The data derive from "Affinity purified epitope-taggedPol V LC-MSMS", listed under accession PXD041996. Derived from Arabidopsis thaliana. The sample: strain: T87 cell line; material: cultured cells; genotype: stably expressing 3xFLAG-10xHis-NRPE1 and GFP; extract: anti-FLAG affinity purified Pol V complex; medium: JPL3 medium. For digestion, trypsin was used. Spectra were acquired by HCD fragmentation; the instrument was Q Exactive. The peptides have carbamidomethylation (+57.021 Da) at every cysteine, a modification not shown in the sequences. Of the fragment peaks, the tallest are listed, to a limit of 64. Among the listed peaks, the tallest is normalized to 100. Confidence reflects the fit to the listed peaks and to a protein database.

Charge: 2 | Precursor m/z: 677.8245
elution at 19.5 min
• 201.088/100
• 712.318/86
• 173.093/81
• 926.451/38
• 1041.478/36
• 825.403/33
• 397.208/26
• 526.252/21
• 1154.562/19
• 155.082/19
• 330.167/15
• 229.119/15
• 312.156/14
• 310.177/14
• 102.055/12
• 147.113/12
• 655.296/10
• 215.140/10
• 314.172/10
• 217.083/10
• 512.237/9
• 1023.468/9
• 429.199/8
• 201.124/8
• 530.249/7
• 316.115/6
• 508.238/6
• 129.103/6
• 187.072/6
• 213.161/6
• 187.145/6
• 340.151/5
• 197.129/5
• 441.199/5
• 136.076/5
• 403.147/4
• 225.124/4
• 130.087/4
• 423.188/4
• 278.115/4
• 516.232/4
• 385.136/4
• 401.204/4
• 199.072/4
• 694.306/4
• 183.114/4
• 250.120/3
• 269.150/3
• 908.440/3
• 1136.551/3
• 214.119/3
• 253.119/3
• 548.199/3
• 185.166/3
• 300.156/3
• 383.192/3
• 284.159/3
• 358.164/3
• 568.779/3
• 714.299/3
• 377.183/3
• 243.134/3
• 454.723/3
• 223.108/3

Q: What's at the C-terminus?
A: The residue is lysine (K).

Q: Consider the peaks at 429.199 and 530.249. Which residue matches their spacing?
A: Gap: 101.050 | Match: threonine (T) | Residue mass: 101.048

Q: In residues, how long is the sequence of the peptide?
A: Residues: 12.

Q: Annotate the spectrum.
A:
102.055,Imm-E
129.103,y1-H2O
130.087,y1-NH3
136.076,Imm-Y
147.113,y1
173.093,a2
187.072,internal GE
187.145,internal TL-CO
197.129,internal TL-H2O
199.072,internal DT-H2O
201.088,b2
201.124,internal LD-CO
215.140,internal TL
217.083,internal DT
225.124,internal EL-H2O
229.119,internal LD
243.134,internal EL
300.156,internal LGE
310.177,y2
312.156,internal LDT-H2O
314.172,b3
316.115,internal GEE
330.167,internal LDT
340.151,internal ELD-H2O
358.164,internal ELD
397.208,y3
401.204,a4
403.147,internal GEES
429.199,b4
454.723,y8-H2O(2+)
508.238,y4-H2O
512.237,b5-H2O
526.252,y4
530.249,b5
568.779,y10-H2O(2+)
655.296,y5
694.306,y6-H2O
712.318,y6
825.403,y7
908.440,y8-H2O
926.451,y8
1023.468,y9-H2O
1041.478,y9
1136.551,y10-H2O
1154.562,y10

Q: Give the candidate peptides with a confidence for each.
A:
1. AELDTLGEESYK - confident

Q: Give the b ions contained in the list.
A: b2, b3, b4 and b5.

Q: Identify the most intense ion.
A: For m/z 201.088, the assignment is b2: the first 2 residues (AE), charge 1+.

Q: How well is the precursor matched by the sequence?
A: Calc. m/z 677.8223, error +3.3 ppm.

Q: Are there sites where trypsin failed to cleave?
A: Missed sites: 0.